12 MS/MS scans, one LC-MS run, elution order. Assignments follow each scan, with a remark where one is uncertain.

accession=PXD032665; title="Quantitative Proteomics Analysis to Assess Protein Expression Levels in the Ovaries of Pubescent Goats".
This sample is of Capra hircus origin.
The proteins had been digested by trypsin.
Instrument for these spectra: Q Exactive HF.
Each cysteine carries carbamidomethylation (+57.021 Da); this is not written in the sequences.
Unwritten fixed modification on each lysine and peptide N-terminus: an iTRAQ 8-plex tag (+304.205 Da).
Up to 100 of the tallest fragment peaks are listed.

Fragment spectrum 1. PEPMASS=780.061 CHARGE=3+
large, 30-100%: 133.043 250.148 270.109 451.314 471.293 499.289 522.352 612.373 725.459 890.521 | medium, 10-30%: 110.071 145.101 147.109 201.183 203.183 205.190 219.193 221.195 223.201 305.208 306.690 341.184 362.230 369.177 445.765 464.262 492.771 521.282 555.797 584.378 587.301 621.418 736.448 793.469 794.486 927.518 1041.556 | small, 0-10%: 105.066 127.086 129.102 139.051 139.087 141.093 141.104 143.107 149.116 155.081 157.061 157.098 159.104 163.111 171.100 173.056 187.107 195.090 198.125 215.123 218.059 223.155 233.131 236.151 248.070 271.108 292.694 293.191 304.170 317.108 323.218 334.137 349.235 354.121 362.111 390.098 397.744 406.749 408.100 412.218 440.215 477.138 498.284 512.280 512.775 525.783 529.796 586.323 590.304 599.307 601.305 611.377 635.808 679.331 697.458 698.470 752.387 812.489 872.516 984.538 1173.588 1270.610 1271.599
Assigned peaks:
451.314 → y1
522.352 → y2
621.418 → y3
736.448 → y4
793.469 → y5
890.521 → y6
445.765 → y6(2+)
525.783 → y7(2+)
362.230 → b1
499.289 → b2
250.148 → b2(2+)
612.373 → b3
306.690 → b3(2+)
725.459 → b4
812.489 → b5
406.749 → b5(2+)
927.518 → b6
464.262 → b6(2+)
984.538 → b7
492.771 → b7(2+)
1041.556 → b8
521.282 → b8(2+)
872.516 → y6-H2O
794.486 → b5-H2O
397.744 → b5-H2O(2+)
512.280 → b8-H2O(2+)
1270.610 → b10-H2O
635.808 → b10-H2O(2+)
471.293 → a2
584.378 → a3
697.458 → a4
127.086 → internal-PG-CO
155.081 → internal-PG
173.056 → internal-DG
218.059 → internal-GC
248.070 → internal-CS
270.109 → internal-PGD
317.108 → internal-SDGG
362.111 → internal-GGCS
369.177 → internal-PGDV
408.100 → internal-CSC
440.215 → internal-PGDVA
110.071 → immonium H
133.043 → immonium C(cam)
305.208 → whole tag
First choice: GHIISDGGCSCPGDVAK, very high, 99%
PTMs: only the fixed ones | Elemental formula: C83[13C]14H160N28[15N]2O32S2 | Cleavages seen: 15 of 16 | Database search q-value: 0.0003 | Organism: Capra hircus

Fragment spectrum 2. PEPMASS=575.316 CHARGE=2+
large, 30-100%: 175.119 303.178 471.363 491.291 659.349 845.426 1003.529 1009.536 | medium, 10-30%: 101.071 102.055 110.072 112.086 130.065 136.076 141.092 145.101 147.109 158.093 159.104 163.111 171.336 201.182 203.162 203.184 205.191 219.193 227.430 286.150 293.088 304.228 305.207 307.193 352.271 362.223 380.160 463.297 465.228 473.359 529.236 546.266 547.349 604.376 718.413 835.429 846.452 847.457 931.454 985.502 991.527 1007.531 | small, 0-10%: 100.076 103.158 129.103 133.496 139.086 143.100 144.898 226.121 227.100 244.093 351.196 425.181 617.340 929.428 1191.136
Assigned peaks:
175.119 → y1
303.178 → y2
546.266 → y5
659.349 → y6
491.291 → b1
604.376 → b2
847.457 → b5
158.093 → y1-NH3
286.150 → y2-NH3
529.236 → y5-NH3
463.297 → a1
244.093 → internal-ADG
101.071 → immonium Q
112.086 → immonium R-NH3
First choice: WIADGQR, moderate, 70%; WIAGDQR, very low, 15%; anything else, very low, 15%
These differ by one swap of neighbours.

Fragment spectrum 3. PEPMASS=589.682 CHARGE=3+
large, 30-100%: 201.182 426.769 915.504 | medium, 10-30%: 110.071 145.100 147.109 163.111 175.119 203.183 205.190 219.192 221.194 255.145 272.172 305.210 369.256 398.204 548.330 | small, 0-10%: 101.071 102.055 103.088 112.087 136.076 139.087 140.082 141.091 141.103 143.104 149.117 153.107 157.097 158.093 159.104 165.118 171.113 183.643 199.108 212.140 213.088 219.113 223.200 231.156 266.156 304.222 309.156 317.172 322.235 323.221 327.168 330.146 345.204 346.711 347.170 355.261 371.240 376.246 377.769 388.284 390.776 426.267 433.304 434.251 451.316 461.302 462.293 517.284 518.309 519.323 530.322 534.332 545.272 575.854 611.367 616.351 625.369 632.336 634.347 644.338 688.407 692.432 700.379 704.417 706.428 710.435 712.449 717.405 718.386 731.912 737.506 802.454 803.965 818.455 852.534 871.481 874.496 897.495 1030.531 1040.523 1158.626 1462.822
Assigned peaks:
175.119 → y1
272.172 → y2
371.240 → y3
518.309 → y4
717.405 → y6
818.455 → y7
915.504 → y8
1030.531 → y9
737.506 → b1
369.256 → b1(2+)
852.534 → b2
426.769 → b2(2+)
625.369 → b6(2+)
158.093 → y1-NH3
255.145 → y2-NH3
700.379 → y6-NH3
897.495 → y8-H2O
171.113 → internal-PT-CO
199.108 → internal-PT
213.088 → internal-DP
219.113 → internal-AF
309.156 → internal-PTQ-H2O
327.168 → internal-PTQ
347.170 → internal-QAF
398.204 → internal-PTQA
545.272 → internal-PTQAF
644.338 → internal-PTQAFV
101.071 → immonium Q
112.087 → immonium R-NH3
First choice: KDPTQAFVPR, very high, 99%
PTMs: only the fixed ones | Elemental formula: C66[13C]14H131N21[15N]2O21 | Cleavages seen: 8 of 9 | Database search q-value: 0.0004

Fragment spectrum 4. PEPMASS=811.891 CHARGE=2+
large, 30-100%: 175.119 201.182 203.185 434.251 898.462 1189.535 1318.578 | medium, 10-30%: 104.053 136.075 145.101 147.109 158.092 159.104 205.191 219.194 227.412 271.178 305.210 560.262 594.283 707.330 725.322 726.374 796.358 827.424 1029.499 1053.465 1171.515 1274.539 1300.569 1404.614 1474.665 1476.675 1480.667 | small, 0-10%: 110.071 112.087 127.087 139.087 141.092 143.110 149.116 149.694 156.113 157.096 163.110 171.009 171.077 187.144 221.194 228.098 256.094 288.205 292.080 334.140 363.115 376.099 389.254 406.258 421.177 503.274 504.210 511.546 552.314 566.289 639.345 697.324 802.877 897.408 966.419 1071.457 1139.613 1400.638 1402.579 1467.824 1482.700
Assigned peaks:
175.119 → y1
288.205 → y2
389.254 → y3
552.314 → y4
639.345 → y5
726.374 → y6
827.424 → y7
898.462 → y8
1029.499 → y9
1189.535 → y10
434.251 → b1
594.283 → b2
725.322 → b3
796.358 → b4
897.408 → b5
1071.457 → b7
158.092 → y1-NH3
271.178 → y2-NH3
1171.515 → y10-H2O
966.419 → b6-H2O
1053.465 → b7-H2O
406.258 → a1
566.289 → a2
697.324 → a3
802.877 → prec-H2O(2+)
292.080 → internal-CM
363.115 → internal-CMA
104.053 → immonium M
112.087 → immonium R-NH3
136.075 → immonium Y
305.210 → whole tag
First choice: ECMATSSYTLR, very high, 99%
PTMs: only the fixed ones | Elemental formula: C60[13C]7H111N18[15N]O23S2 | Cleavages seen: 10 of 10 | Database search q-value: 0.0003

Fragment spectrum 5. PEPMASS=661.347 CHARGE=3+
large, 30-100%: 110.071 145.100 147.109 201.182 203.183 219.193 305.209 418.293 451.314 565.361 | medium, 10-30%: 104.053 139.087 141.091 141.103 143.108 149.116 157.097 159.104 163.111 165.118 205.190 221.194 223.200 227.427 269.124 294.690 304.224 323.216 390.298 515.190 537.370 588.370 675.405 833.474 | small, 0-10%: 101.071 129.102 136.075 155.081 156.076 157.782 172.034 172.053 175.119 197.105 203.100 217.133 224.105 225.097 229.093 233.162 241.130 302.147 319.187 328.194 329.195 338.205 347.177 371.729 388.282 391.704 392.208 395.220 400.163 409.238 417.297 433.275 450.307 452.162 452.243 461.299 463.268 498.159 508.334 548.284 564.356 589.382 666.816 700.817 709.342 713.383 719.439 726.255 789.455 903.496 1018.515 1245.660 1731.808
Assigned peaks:
451.314 → y1
588.370 → y2
294.690 → y2(2+)
675.405 → y3
338.205 → y3(2+)
789.455 → y4
903.496 → y5
452.243 → y5(2+)
1018.515 → y6
709.342 → y10(2+)
418.293 → b1
565.361 → b2
719.439 → b4
833.474 → b5
329.195 → y3-H2O(2+)
700.817 → y10-NH3(2+)
390.298 → a1
537.370 → a2
269.124 → internal-PGN
302.147 → internal-FPG
400.163 → internal-PGNM
515.190 → internal-PGNMD
104.053 → immonium M
110.071 → immonium H
305.209 → whole tag
First choice: IFPGNMDNNSHK, very high, 99%
PTMs: only the fixed ones | Elemental formula: C72[13C]14H136N24[15N]2O25S | Cleavages seen: 10 of 11 | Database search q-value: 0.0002

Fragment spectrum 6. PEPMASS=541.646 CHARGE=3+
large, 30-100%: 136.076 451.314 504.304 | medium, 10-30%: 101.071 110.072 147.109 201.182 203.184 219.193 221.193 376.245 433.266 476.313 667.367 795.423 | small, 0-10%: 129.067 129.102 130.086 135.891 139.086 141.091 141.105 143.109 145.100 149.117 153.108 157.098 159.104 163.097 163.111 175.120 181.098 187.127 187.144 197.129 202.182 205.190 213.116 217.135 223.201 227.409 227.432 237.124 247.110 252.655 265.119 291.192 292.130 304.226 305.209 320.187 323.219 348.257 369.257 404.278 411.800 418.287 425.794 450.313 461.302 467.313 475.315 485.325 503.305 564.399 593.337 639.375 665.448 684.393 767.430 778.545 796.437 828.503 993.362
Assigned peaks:
451.314 → y1
564.399 → y2
665.448 → y3
828.503 → y4
376.245 → b1
433.266 → b2
504.304 → b3
667.367 → b4
795.423 → b5
348.257 → a1
476.313 → a3
639.375 → a4
767.430 → a5
101.071 → immonium Q
136.076 → immonium Y
305.209 → whole tag
First choice: AGAYQYTIK, very high, 99%
PTMs: only the fixed ones | Elemental formula: C61[13C]14H119N17[15N]2O20 | Cleavages seen: 8 of 8 | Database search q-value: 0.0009 | Organism: Capra hircus

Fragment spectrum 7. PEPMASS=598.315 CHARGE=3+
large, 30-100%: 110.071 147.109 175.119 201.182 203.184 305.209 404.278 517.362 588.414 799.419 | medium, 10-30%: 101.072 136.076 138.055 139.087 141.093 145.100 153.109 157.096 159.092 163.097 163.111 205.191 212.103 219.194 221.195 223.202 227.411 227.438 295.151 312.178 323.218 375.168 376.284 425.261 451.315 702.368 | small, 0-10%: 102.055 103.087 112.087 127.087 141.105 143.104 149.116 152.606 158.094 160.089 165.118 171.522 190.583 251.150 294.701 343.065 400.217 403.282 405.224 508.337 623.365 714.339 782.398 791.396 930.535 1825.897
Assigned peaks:
175.119 → y1
312.178 → y2
425.261 → y3
702.368 → y5
799.419 → y6
400.217 → y6(2+)
404.278 → b1
517.362 → b2
158.094 → y1-NH3
295.151 → y2-NH3
782.398 → y6-NH3
376.284 → a1
212.103 → internal-PN
251.150 → internal-LH
375.168 → internal-PNY
110.071 → immonium H
112.087 → immonium R-NH3
136.076 → immonium Y
First choice: VLAM(ox)SGDPNYLHR, very high, 99%
PTMs: oxidation on M4 | Elemental formula: C71[13C]7H125N22[15N]O23S | Cleavages seen: 7 of 12 | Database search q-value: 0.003 | Organism: Capra hircus

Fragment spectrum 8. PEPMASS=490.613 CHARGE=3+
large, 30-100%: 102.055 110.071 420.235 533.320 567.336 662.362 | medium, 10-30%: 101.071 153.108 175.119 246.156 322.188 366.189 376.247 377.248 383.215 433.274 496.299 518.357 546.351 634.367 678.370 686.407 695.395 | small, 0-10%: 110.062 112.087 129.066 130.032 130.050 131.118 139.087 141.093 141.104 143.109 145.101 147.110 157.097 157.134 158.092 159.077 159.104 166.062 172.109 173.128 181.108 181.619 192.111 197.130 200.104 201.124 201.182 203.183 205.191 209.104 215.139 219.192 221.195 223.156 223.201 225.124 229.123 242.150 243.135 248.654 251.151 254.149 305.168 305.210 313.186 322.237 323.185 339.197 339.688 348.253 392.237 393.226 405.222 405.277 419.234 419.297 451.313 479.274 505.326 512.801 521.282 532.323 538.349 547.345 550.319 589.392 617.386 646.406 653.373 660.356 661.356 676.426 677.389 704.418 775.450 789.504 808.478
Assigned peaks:
175.119 → y1
246.156 → y2
383.215 → y3
192.111 → y3(2+)
496.299 → y4
248.654 → y4(2+)
567.336 → y5
695.395 → y6
808.478 → y7
420.235 → b1
533.320 → b2
662.362 → b3
775.450 → b4
158.092 → y1-NH3
366.189 → y3-NH3
479.274 → y4-NH3
678.370 → y6-NH3
339.688 → y6-NH3(2+)
505.326 → a2
634.367 → a3
172.109 → internal-QA-CO
181.108 → internal-HA-CO
200.104 → internal-QA
209.104 → internal-HA
215.139 → internal-LE-CO
223.156 → internal-LH-CO
225.124 → internal-LE-H2O
242.150 → internal-IQ
243.135 → internal-LE
251.151 → internal-LH
313.186 → internal-IQA
322.188 → internal-ALH
393.226 → internal-ALHA
101.071 → immonium Q
102.055 → immonium E
110.071 → immonium H
112.087 → immonium R-NH3
305.210 → whole tag
First choice: DLEIQALHAR, very high, 99%
PTMs: only the fixed ones | Elemental formula: C57[13C]7H108N19[15N]O19 | Cleavages seen: 9 of 9 | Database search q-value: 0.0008

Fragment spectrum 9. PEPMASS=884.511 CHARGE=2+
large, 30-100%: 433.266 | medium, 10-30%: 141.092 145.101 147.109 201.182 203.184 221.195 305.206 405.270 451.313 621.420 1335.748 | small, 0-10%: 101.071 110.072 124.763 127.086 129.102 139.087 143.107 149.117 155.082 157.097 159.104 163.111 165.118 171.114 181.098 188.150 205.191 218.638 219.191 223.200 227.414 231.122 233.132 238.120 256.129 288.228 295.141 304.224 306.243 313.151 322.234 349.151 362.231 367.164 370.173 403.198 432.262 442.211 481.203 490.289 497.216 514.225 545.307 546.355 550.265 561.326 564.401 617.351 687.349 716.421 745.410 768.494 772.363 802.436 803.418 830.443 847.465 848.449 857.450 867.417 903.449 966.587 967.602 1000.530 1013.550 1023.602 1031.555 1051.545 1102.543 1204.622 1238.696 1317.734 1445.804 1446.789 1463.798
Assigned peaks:
451.313 → y1
564.401 → y2
621.420 → y3
768.494 → y4
966.587 → y6
1023.602 → y7
1238.696 → y9
1335.748 → y10
433.266 → b1
617.351 → b3
745.410 → b4
802.436 → b5
1000.530 → b7
1204.622 → b9
1317.734 → y10-H2O
405.270 → a1
256.129 → internal-GPT
313.151 → internal-PSQ
403.198 → internal-GPTF
101.071 → immonium Q
First choice: QPSQGPTFGIK, very high, 99%
PTMs: only the fixed ones | Elemental formula: C66[13C]14H130N20[15N]2O22 | Cleavages seen: 9 of 10 | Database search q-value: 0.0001 | Organism: Capra hircus

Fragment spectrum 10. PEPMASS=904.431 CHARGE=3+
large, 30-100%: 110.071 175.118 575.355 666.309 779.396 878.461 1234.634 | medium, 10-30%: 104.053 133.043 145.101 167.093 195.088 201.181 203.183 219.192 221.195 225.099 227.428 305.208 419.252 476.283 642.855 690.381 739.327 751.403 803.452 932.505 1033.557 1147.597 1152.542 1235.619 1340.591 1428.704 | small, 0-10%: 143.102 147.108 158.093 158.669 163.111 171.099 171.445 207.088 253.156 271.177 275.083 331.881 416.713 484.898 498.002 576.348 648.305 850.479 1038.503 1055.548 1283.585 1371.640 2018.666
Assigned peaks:
175.118 → y1
476.283 → y4
575.355 → y5
690.381 → y6
803.452 → y7
932.505 → y8
1033.557 → y9
1147.597 → y10
1234.634 → y11
1428.704 → y13
419.252 → b1
666.309 → b3
779.396 → b4
878.461 → b5
1038.503 → b6
1152.542 → b7
1283.585 → b8
1340.591 → b9
739.327 → b10(2+)
158.093 → y1-NH3
271.177 → y2-NH3
648.305 → b3-H2O
751.403 → a4
850.479 → a5
167.093 → internal-GH-CO
195.088 → internal-GH
207.088 → internal-HS-H2O
225.099 → internal-HS
104.053 → immonium M
110.071 → immonium H
133.043 → immonium C(cam)
First choice: NSCIVCNMGHSNTEIDVTSLR, very high, 99%
PTMs: only the fixed ones | Elemental formula: C102[13C]7H183N34[15N]O39S3 | Cleavages seen: 17 of 20 | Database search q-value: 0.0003

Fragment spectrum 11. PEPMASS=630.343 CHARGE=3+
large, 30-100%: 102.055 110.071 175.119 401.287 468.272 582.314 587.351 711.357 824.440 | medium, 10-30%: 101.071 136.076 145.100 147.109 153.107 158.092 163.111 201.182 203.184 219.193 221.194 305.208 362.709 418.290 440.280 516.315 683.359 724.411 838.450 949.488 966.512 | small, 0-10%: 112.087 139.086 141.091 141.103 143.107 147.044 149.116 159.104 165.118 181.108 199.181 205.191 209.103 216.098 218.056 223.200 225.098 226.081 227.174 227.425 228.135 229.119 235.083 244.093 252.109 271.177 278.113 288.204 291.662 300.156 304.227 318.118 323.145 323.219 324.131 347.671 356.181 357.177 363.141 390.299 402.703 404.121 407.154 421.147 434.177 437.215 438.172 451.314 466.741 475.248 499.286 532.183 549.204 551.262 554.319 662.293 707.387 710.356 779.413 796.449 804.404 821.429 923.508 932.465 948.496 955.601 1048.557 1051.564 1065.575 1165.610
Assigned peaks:
175.119 → y1
288.204 → y2
401.287 → y3
516.315 → y4
587.351 → y5
724.411 → y6
362.709 → y6(2+)
838.450 → y7
966.512 → y8
1065.575 → y9
468.272 → b1
582.314 → b2
711.357 → b3
824.440 → b4
923.508 → b5
1051.564 → b6
1165.610 → b7
158.092 → y1-NH3
271.177 → y2-NH3
499.286 → y4-NH3
707.387 → y6-NH3
821.429 → y7-NH3
948.496 → y8-H2O
949.488 → y8-NH3
475.248 → y8-NH3(2+)
1048.557 → y9-NH3
440.280 → a1
554.319 → a2
683.359 → a3
796.449 → a4
181.108 → internal-HA-CO
199.181 → internal-LL-CO
209.103 → internal-HA
216.098 → internal-NE-CO
226.081 → internal-NE-H2O
227.174 → internal-LL
228.135 → internal-VQ
229.119 → internal-DL
244.093 → internal-NE
252.109 → internal-NH
300.156 → internal-ADL
323.145 → internal-NHA
324.131 → internal-HAD
357.177 → internal-NEL
437.215 → internal-HADL
438.172 → internal-NHAD
101.071 → immonium Q
102.055 → immonium E
110.071 → immonium H
112.087 → immonium R-NH3
136.076 → immonium Y
First choice: YNELVQNHADLLR, very high, 99%
PTMs: only the fixed ones | Elemental formula: C76[13C]7H133N24[15N]O25 | Cleavages seen: 12 of 12 | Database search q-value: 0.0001 | Organism: Capra hircus

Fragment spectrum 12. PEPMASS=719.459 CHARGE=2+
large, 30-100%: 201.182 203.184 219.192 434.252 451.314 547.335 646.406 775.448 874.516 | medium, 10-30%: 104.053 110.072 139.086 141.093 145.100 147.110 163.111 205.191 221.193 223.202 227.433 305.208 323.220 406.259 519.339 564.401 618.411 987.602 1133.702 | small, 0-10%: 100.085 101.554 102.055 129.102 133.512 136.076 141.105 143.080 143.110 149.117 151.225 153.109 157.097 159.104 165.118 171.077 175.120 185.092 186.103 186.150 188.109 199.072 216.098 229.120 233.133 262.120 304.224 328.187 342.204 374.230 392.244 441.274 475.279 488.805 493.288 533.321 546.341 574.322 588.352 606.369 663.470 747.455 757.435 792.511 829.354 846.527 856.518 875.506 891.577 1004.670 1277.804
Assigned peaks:
451.314 → y1
564.401 → y2
663.470 → y3
792.511 → y4
891.577 → y5
1004.670 → y6
434.252 → b1
547.335 → b2
646.406 → b3
775.448 → b4
874.516 → b5
987.602 → b6
757.435 → b4-H2O
406.259 → a1
519.339 → a2
618.411 → a3
747.455 → a4
846.527 → a5
229.120 → internal-VE
328.187 → internal-VEV
342.204 → internal-LVE
102.055 → immonium E
First choice: ELVEVIK, high, 95%
PTMs: only the fixed ones | Elemental formula: C52[13C]14H116N14[15N]2O18 | Cleavages seen: 6 of 6 | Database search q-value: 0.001